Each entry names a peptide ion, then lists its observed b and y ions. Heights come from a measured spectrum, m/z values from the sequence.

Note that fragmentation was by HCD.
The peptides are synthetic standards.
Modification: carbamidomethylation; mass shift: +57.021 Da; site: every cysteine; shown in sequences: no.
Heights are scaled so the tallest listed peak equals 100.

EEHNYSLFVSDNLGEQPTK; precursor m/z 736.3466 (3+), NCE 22
1) 147.113 -- 8 y1
2) 248.160 -- 3 y2
3) 345.213 -- 45 y3
4) 386.714 -- 1 y7++
5) 396.151 -- 1 b3
6) 437.190 -- 4 b7++
7) 443.735 -- 3 y8++
8) 473.272 -- 11 y4
9) 501.249 -- 2 y9++
10) 510.194 -- 1 b4
11) 510.725 -- 24 b8++
12) 544.765 -- 11 y10++
13) 560.259 -- 19 b9++
14) 594.299 -- 11 y11++
15) 602.314 -- 8 y5
16) 603.775 -- 10 b10++
17) 659.336 -- 100 y6
18) 661.288 -- 9 b11++
19) 667.833 -- 5 y12++
20) 673.258 -- 5 b5
21) 718.310 -- 16 b12++
22) 760.290 -- 6 b6
23) 772.420 -- 19 y7
24) 774.852 -- 32 b13++
25) 803.363 -- 2 b14++
26) 867.884 -- 4 b15++
27) 873.374 -- 30 b7
28) 886.463 -- 17 y8
29) 931.913 -- 6 b16++
30) 980.440 -- 1 b17++
31) 1001.490 -- 17 y9
32) 1020.442 -- 49 b8
33) 1030.963 -- 2 b18++
34) 1088.522 -- 50 y10
35) 1119.510 -- 23 b9
36) 1187.590 -- 10 y11
37) 1206.543 -- 2 b10
38) 1321.570 -- 4 b11
39) 1334.659 -- 2 y12
40) 1435.612 -- 4 b12

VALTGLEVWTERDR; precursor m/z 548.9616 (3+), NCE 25
1) 171.113 -- 36 b2
2) 175.119 -- 3 y1
3) 284.197 -- 7 b3
4) 338.672 -- 1 y5++
5) 385.245 -- 4 b4
6) 442.266 -- 1 b5
7) 446.247 -- 1 y3
8) 481.246 -- 3 y7++
9) 545.767 -- 5 y8++
10) 602.309 -- 5 y9++
11) 630.820 -- 47 y10++
12) 681.344 -- 79 y11++
13) 737.886 -- 100 y12++
14) 773.405 -- 46 y13++

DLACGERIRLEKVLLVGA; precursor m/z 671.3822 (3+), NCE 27
1) 147.076 -- 24 y2
2) 229.118 -- 16 b2
3) 246.145 -- 28 y3
4) 300.155 -- 6 b3
5) 359.229 -- 3 y4
6) 536.272 -- 4 b9++
7) 592.814 -- 2 b10++
8) 646.250 -- 2 b6
9) 657.335 -- 13 b11++
10) 683.948 -- 5 y12++
11) 721.383 -- 9 b12++
12) 770.917 -- 25 b13++
13) 827.459 -- 45 b14++
14) 856.996 -- 3 y15++
15) 884.001 -- 100 b15++
16) 892.514 -- 3 y16++
17) 933.535 -- 31 b16++

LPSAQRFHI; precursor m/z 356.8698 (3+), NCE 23
1) 132.102 -- 4 y1
2) 211.144 -- 2 b2
3) 269.161 -- 2 y2
4) 350.698 -- 2 y5++
5) 386.217 -- 4 y6++
6) 429.733 -- 27 y7++
7) 469.254 -- 6 b8++
8) 478.259 -- 100 y8++
9) 572.330 -- 1 y4
10) 700.389 -- 3 y5
11) 771.426 -- 5 y6
12) 858.458 -- 9 y7

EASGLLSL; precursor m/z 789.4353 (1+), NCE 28
1) 132.102 -- 1 y1
2) 201.087 -- 4 b2
3) 219.134 -- 10 y2
4) 288.119 -- 6 b3
5) 332.218 -- 12 y3
6) 345.140 -- 20 b4
7) 445.302 -- 3 y4
8) 458.225 -- 100 b5
9) 502.324 -- 3 y5
10) 571.309 -- 53 b6
11) 589.356 -- 7 y6
12) 658.341 -- 18 b7

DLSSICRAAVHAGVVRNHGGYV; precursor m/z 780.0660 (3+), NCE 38
1) 118.086 -- 21 y1
2) 229.118 -- 100 b2
3) 532.251 -- 13 y5
4) 605.803 -- 17 b11++
5) 718.381 -- 13 y14++
6) 802.395 -- 18 y7
7) 901.464 -- 30 y8
8) 911.966 -- 14 y17++
9) 974.472 -- 46 b9
10) 1029.524 -- 23 b20++
11) 1055.540 -- 47 y20++
12) 1057.554 -- 81 y10
13) 1073.541 -- 98 b10
14) 1128.591 -- 71 y11
15) 1265.650 -- 25 y12

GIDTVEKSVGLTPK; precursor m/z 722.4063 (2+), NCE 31
1) 147.113 -- 10 y1
2) 171.113 -- 13 b2
3) 244.166 -- 100 y2
4) 286.140 -- 10 b3
5) 345.213 -- 15 y3
6) 387.187 -- 16 b4
7) 415.261 -- 1 y8++
8) 479.782 -- 2 y9++
9) 486.256 -- 5 b5
10) 515.319 -- 8 y5
11) 529.316 -- 2 y10++
12) 579.840 -- 15 y11++
13) 600.827 -- 1 b12++
14) 614.387 -- 5 y6
15) 615.298 -- 3 b6
16) 637.354 -- 18 y12++
17) 693.896 -- 1 y13++
18) 701.419 -- 18 y7
19) 743.393 -- 2 b7
20) 829.514 -- 15 y8
21) 929.494 -- 3 b9
22) 958.557 -- 25 y9
23) 986.515 -- 3 b10
24) 1057.625 -- 9 y10
25) 1099.599 -- 4 b11
26) 1158.673 -- 3 y11
27) 1200.647 -- 9 b12
28) 1273.700 -- 6 y12

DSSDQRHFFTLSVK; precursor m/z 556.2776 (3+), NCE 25
1) 147.113 -- 57 y1
2) 203.066 -- 29 b2
3) 246.181 -- 8 y2
4) 290.098 -- 3 b3
5) 333.213 -- 7 y3
6) 405.125 -- 9 b4
7) 413.676 -- 38 b7++
8) 421.245 -- 13 y7++
9) 446.297 -- 6 y4
10) 487.210 -- 41 b8++
11) 489.774 -- 6 y8++
12) 547.345 -- 23 y5
13) 560.744 -- 26 b9++
14) 567.825 -- 9 y9++
15) 611.268 -- 11 b10++
16) 631.854 -- 66 y10++
17) 667.810 -- 24 b11++
18) 689.285 -- 5 b6
19) 689.367 -- 28 y11++
20) 694.413 -- 38 y6
21) 711.326 -- 50 b12++
22) 732.883 -- 100 y12++
23) 760.860 -- 15 b13++
24) 826.344 -- 21 b7
25) 841.482 -- 20 y7
26) 973.412 -- 3 b8